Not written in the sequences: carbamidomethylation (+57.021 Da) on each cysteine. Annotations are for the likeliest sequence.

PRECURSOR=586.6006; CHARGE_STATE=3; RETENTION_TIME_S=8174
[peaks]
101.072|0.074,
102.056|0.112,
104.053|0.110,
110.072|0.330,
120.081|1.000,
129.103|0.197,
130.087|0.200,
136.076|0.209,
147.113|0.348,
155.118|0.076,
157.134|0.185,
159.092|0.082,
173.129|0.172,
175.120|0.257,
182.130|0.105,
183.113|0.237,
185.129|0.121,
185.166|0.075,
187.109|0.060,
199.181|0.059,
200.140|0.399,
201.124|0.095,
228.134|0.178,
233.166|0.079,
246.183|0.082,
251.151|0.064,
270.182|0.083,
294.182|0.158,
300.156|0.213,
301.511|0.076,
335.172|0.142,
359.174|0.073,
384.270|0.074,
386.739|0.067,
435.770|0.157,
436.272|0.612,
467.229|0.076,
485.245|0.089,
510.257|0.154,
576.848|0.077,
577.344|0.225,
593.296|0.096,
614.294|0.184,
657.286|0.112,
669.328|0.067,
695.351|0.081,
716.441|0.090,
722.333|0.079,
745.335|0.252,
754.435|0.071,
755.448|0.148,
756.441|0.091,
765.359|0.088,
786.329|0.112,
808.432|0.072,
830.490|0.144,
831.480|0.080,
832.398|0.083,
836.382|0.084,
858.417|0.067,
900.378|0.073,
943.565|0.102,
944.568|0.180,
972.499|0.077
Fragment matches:
147.113: y1
294.182: y2
510.257: y4
657.286: y5
786.329: y6
900.378: y7
485.245: b4
614.294: b5
745.335: b6
858.417: b7
129.103: y1-H2O
130.087: y1-NH3
593.296: y5-CH4SO
722.333: y6-CH4SO
836.382: y7-CH4SO
359.174: int(MLN)
467.229: int(SLHE)
102.056: immonium E
104.053: immonium M
110.072: immonium H
120.081: immonium F
Peptide: FSLHEMLNEM[+15.9949]SEFK, probability 0.99
Elemental formula: C77H116N18O25S2 | Precursor error: -0.0 ppm | Share of listed intensity explained: 41% | Cleavages seen: 9 of 13 | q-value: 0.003 | Precursor neutral mass: 1756.780 Da

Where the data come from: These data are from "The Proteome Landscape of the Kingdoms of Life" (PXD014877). Sample conditions: organism: Gallus gallus; fraction: high-pH fraction 7. The protein sample was treated with trypsin for digestion. Tandem mass spectra were obtained on Q Exactive by means of HCD fragmentation.